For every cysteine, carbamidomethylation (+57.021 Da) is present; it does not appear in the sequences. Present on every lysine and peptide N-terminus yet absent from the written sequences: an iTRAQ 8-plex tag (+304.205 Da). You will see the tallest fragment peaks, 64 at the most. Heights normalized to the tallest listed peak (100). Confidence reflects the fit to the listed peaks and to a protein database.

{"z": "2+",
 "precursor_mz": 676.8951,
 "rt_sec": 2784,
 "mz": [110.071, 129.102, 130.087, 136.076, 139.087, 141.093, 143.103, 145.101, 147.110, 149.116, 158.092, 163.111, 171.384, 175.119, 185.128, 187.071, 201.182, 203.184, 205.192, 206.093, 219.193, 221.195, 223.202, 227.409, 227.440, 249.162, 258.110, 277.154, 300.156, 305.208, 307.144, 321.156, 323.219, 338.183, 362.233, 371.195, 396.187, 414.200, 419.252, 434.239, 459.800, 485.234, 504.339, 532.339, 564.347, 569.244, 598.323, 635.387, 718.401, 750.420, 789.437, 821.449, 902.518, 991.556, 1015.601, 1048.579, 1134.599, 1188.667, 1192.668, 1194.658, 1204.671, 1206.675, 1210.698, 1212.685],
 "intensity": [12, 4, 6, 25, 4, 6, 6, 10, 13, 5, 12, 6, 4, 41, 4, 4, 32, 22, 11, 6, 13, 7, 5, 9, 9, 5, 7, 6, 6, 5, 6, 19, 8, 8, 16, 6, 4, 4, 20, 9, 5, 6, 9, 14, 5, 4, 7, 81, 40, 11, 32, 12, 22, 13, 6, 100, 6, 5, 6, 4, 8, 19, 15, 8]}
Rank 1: GGIADALLYR (very strong, 99%)
Mods: only the fixed ones; Formula: C54[13C]7H101N16[15N]O17; Precursor error: -0.7 ppm; Measured neutral mass: 1351.776 Da; Residues the ladder does not order: none
Labelled peaks: 136.076 -> imm Y, 158.092 -> y1-NH3+, 175.119 -> y1+, 185.128 -> int. IA, 187.071 -> int. AD, 258.110 -> int. ADA, 277.154 -> int. LY, 300.156 -> int. IAD, 321.156 -> y2-NH3+, 338.183 -> y2+, 362.233 -> b1+, 419.252 -> b2+, 434.239 -> y3-NH3+, 504.339 -> a3+, 532.339 -> b3+, 564.347 -> y4+, 635.387 -> y5+, 718.401 -> b5+, 750.420 -> y6+, 789.437 -> b6+, 821.449 -> y7+, 902.518 -> b7+, 991.556 -> y9+, 1015.601 -> b8+

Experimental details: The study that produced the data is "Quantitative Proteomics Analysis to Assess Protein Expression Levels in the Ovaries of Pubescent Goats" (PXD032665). Sample species: Capra hircus. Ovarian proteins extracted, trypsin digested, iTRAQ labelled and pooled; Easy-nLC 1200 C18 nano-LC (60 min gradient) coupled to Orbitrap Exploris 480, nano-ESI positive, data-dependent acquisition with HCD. Recorded for this sample: strain: Anhui white goat; material: ovary; itraq mix: prepubertal and pubertal ovaries. enzyme=trypsin.